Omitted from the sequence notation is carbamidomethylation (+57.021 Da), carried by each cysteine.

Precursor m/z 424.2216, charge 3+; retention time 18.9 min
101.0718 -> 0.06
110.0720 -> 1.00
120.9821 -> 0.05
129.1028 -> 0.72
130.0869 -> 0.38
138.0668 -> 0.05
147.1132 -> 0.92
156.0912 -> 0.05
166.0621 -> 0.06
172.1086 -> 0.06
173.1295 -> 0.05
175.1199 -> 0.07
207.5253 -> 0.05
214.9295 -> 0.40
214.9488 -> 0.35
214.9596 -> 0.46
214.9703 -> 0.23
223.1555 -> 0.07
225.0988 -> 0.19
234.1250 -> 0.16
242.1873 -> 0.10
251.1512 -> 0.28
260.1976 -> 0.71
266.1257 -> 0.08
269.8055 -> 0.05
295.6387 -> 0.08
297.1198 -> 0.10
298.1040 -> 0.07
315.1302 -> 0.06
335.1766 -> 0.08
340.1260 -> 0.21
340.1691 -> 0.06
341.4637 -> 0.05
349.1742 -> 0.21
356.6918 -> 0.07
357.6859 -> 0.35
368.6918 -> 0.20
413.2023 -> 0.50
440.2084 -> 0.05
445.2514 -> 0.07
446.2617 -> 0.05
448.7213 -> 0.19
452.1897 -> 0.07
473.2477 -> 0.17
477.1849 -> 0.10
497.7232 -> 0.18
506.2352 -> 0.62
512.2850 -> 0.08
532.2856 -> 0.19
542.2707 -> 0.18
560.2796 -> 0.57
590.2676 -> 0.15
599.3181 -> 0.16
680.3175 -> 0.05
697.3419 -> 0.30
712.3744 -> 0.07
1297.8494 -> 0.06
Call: RSASASHQADIK, probability 99%
Modified residues: none
Formula: C51H87N19O19
Matched intensity: 64%
From protein: Delta(14)-sterol reductase LBR (LBR, Q14739)
Position in protein: 96-107
Species: Homo sapiens
Neutral mass: 1269.643 Da
Peak labels: [(147.1132, "y(1)"), (260.1976, "y(2)"), (446.2617, "y(4)"), (473.2477, "b(5)"), (560.2796, "b(6)"), (697.3419, "b(7)"), (349.1742, "b(7)^2"), (413.2023, "b(8)^2"), (448.7213, "b(9)^2"), (506.2352, "b(10)^2"), (129.1028, "y(1)-18"), (130.0869, "y(1)-17"), (242.1873, "y(2)-18"), (542.2707, "b(6)-18"), (680.3175, "b(7)-17"), (340.1691, "b(7)-18^2"), (440.2084, "b(9)-17^2"), (497.7232, "b(10)-17^2"), (445.2514, "a(5)"), (532.2856, "a(6)"), (225.0988, "internal SH"), (266.1257, "internal HQ"), (315.1302, "internal QAD"), (452.1897, "internal HQAD"), (101.0718, "Imm-Q"), (110.0720, "Imm-H")]

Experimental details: Conditions of this sample: material: SDS-PAGE gel band of immunoprecipitate; treatment: immunoprecipitation with monoclonal antibody; extract: antibody pull-down, in-gel digest. Enzyme used for proteolysis: trypsin. How were the ions fragmented? By HCD.